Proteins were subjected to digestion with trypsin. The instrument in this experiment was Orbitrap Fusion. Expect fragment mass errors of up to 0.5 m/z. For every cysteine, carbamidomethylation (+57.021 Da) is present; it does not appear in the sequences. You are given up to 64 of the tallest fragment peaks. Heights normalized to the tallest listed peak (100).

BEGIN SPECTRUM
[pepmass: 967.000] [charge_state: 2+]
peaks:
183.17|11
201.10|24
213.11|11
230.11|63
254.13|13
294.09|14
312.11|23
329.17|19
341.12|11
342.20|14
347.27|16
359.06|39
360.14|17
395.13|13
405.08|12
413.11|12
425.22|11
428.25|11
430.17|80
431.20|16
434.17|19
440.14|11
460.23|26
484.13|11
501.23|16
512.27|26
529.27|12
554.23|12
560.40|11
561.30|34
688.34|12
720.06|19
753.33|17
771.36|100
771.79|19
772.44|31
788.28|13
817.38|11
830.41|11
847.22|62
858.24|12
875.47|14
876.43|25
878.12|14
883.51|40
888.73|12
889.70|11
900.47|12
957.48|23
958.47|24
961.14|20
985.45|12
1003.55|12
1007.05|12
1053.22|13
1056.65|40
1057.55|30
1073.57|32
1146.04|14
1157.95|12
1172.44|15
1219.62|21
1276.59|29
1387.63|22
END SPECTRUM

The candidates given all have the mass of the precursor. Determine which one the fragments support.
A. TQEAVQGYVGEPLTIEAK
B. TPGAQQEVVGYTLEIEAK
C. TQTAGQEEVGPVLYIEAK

Answer A: TQEAVQGYVGEPLTIEAK. Count of matched b and y ions: 14 for A, 3 for B and 3 for C.

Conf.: confident
Matched peaks: 201.10: y2-NH3 | 213.11: b2-NH3 | 230.11: b2 | 329.17: y3-H2O | 341.12: b3-H2O | 347.27: y3 | 359.06: b3 | 413.11: b4-NH3 | 430.17: b4 | 431.20: b4 isotope | 460.23: y4 | 501.23: a5 | 512.27: b5-NH3 | 529.27: b5 | 561.30: y5 | 771.36: y7 | 900.47: y8 | 957.48: y9 | 1056.65: y10 | 1057.55: y10 isotope | 1219.62: y11 | 1276.59: y12 | 1387.63: y13-NH3